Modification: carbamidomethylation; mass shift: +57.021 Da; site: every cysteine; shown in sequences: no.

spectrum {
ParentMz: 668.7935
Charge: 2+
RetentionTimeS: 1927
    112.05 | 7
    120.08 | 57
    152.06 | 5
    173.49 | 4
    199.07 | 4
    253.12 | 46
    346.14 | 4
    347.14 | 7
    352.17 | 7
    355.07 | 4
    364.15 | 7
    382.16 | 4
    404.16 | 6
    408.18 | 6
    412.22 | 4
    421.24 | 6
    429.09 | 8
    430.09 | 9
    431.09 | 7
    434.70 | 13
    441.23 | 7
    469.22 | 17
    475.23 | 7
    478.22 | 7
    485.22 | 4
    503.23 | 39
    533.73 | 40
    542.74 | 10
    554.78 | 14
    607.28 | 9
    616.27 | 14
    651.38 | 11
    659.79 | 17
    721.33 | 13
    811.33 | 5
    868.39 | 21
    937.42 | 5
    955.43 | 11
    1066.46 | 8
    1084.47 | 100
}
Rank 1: HPDASVNFSEFS, 85%
Modified residues: none
Elemental formula: C59H81N15O21
Precursor error: -0.5 ppm
Share of listed intensity explained: 68%
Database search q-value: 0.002
Protein match: High mobility group protein B1 (HMGB1, P09429)
Species: Homo sapiens
Cleavage: one end was not made by the enzyme
Residues the ladder does not order: H1-V6, F11-S12
Ions assigned: 120.08 -> Imm-F | 253.12 -> y2 | 352.17 -> b7-H2O(2+) | 364.15 -> y3-H2O | 382.16 -> y3 | 434.70 -> b8(2+) | 469.22 -> b9-H2O(2+) | 478.22 -> b9(2+) | 533.73 -> b10-H2O(2+) | 542.74 -> b10(2+) | 607.28 -> b6 | 659.79 -> p-H2O(2+) | 721.33 -> b7 | 868.39 -> b8 | 937.42 -> b9-H2O | 955.43 -> b9 | 1066.46 -> b10-H2O | 1084.47 -> b10

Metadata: The sample was prepared from Homo sapiens. The study maps GalNAc-type O-glycosylation and glycosaminoglycan (GAG) attachment sites on neuronal proteins. These runs analyse GAG-glycopeptides from the secretome of wild-type SH-SY5Y neuroblastoma cells, used to identify GAG attachment sites, for example on Chromogranin A. The sample: strain: SH-SY5Y; material: conditioned culture medium (secretome); genotype: wild type; medium: serum-free RPMI. The peptides result from digestion with trypsin. These are HCD spectra acquired on Orbitrap Fusion.